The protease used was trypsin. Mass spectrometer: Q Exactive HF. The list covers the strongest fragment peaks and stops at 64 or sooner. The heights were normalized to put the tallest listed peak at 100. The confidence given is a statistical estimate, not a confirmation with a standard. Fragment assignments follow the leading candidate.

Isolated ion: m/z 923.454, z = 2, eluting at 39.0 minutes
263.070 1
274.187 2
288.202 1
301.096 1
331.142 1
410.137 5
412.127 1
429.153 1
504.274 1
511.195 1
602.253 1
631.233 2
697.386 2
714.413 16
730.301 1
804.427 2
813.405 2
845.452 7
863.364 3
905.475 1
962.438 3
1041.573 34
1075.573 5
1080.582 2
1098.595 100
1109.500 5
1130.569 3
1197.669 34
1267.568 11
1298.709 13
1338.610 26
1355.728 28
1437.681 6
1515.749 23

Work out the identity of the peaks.
288.202	y2
331.142	b3
504.274	y4
631.233	b6-H2O
697.386	y6-NH3
714.413	y6
730.301	b7-H2O
813.405	y15-H2O++
845.452	y7
1041.573	y9
1080.582	y10-H2O
1098.595	y10
1197.669	y11
1298.709	y12
1355.728	y13
1515.749	y14

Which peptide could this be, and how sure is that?
MAQC(+57.02)GTVGPVMPLSELR (very high, 99%)